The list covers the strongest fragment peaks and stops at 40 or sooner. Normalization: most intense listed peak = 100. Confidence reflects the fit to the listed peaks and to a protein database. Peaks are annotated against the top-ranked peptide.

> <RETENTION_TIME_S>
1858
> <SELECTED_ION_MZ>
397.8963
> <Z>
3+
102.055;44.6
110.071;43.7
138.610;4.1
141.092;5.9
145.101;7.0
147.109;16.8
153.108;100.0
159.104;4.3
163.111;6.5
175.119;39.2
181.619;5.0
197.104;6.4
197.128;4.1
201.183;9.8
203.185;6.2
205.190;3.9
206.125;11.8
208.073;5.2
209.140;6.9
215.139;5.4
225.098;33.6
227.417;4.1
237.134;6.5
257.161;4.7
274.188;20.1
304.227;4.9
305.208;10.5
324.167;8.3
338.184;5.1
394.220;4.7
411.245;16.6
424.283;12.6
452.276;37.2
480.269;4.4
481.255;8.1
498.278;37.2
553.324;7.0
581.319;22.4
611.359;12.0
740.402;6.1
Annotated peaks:
- y1, 175.119
- y2, 274.188
- y3, 411.245
- y3++, 206.125
- y4, 498.278
- y5, 611.359
- y6, 740.402
- b1, 452.276
- b2, 581.319
- y2-NH3, 257.161
- y3-NH3, 394.220
- y4-H2O, 480.269
- y4-NH3, 481.255
- a1, 424.283
- a2, 553.324
- int(SH-CO), 197.104
- int(HV-CO), 209.140
- int(SH), 225.098
- int(HV), 237.134
- int(SHV), 324.167
- int(ISH), 338.184
- imm E, 102.055
- imm H, 110.071
Putative peptide: [iTRAQ8plex]-FEISHVR
Reliability: 0.99
Competing matches: -
PTMs: an iTRAQ 8-plex tag on the N-terminus | Precursor error: -3.7 ppm | Matched intensity: 66% | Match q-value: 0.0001 | Observed mass: 1190.667 Da

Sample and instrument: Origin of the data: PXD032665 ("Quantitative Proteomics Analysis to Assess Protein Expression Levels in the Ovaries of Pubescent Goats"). Biological source: Capra hircus. Conditions of this sample: strain: Anhui white goat; material: ovary; itraq mix: prepubertal and pubertal ovaries. Enzymatic digestion was performed using trypsin. Measured on Q Exactive HF.